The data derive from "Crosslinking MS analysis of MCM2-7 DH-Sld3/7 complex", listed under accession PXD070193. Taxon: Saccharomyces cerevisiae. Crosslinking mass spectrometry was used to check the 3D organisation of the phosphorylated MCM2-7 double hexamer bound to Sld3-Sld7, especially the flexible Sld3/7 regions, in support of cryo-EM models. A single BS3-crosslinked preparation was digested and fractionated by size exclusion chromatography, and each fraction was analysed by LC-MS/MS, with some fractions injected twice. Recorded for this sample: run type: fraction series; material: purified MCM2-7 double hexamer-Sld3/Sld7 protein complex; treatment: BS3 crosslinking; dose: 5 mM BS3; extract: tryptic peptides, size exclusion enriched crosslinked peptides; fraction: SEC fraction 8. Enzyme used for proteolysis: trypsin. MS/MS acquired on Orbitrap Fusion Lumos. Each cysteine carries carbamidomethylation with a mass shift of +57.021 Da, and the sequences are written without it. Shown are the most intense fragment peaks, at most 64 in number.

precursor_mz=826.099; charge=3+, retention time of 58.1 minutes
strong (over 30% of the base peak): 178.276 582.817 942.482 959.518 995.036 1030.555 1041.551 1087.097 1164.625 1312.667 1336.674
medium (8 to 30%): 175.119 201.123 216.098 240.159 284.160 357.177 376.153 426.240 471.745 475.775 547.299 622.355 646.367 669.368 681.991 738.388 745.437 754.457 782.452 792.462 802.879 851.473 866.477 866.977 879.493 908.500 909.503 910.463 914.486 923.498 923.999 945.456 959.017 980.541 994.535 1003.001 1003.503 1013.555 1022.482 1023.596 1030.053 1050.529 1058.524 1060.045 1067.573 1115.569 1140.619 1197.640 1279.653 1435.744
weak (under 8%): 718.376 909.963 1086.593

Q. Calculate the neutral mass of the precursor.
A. The expression (m/z − 1.00728) × 3 evaluates to 2475.275 Da.

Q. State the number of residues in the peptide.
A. 22 residues long.

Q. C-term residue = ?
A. K, lysine.

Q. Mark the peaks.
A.
y5 622.355
y6 +K[Acetyl] 792.462
y7 +S 879.493
y8 +T 980.541
y9 +S 1067.573
y10 +P 1164.625
y10++ 582.817
y11 +D 1279.653
y12 +G 1336.674
y13 +V 1435.744
y13++ 718.376
b6 669.368
b7 +I 782.452
b8 +C 942.482
b8++ 471.745
b9 +V 1041.551
b10 +V 1140.619
b11 +G 1197.640
b12 +D 1312.667
a7 754.457
a8 914.486
a9 1013.555
SQ internal 216.098

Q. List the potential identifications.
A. LRGDINICVVGDPSTSK[Acetyl]SQFLK (90%)

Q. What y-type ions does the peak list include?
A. y5, y6, y7, y8, y9, y10, y11, y12 and y13.

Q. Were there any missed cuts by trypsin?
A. Missed after R2; count 1.

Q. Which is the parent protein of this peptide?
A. DNA replication licensing factor MCM6 (MCM6, P53091), residues 565 to 586.